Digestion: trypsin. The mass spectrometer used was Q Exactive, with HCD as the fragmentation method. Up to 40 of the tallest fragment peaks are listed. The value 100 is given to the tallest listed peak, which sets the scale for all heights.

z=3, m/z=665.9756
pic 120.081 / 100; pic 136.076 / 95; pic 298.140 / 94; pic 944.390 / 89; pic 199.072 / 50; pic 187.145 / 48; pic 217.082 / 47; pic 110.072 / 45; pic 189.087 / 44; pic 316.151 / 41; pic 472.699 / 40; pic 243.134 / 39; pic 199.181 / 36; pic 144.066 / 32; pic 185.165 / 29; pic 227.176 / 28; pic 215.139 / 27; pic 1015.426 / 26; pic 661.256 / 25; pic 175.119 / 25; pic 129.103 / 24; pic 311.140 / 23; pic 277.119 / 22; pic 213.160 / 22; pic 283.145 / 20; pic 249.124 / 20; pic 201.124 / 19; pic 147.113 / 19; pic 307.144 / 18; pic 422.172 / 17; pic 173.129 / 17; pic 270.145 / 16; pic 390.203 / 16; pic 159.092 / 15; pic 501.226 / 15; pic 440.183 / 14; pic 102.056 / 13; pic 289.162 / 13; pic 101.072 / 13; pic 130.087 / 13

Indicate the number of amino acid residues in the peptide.
A total of 16 residues.

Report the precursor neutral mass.
1994.905 Da = 3 × (m/z − 1.00728).

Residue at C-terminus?
K = lysine.

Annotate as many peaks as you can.
147.113 (y1 +K) | 307.144 (y2 +C(cam)) | 501.226 (y4 +GH) | 661.256 (y5 +C(cam)) | 944.390 (y7 +PW) | 472.699 (y7++) | 1015.426 (y8 +A) | 217.082 (b2 +DT) | 316.151 (b3 +V) | 129.103 (y1-H2O) | 130.087 (y1-NH3) | 199.072 (b2-H2O) | 298.140 (b3-H2O) | 189.087 (a2) | 173.129 (internal-TV-CO) | 185.165 (internal-VL-CO) | 199.181 (internal-LL-CO) | 201.124 (internal-TV) | 213.160 (internal-VL) | 215.139 (internal-LE-CO) | 227.176 (internal-LL) | 243.134 (internal-LE) | 249.124 (internal-EF-CO) | 277.119 (internal-EF) | 283.145 (internal-FY-CO) | 311.140 (internal-FY) | 390.203 (internal-LEF) | 422.172 (internal-EFY-H2O) | 440.183 (internal-EFY) | 102.056 (E immonium) | 110.072 (H immonium) | 120.081 (F immonium) | 136.076 (Y immonium) | 159.092 (W immonium)

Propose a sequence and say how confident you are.
DTVLLEFYAPWC(cam)GHC(cam)K [very high]

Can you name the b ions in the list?
b2 and b3.

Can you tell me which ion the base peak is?
The signal at m/z 120.081 corresponds to F immonium, namely the immonium ion of phenylalanine.

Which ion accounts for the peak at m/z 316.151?
Peak m/z 316.151 -> b3: the first 3 residues (DTV), charge 1+.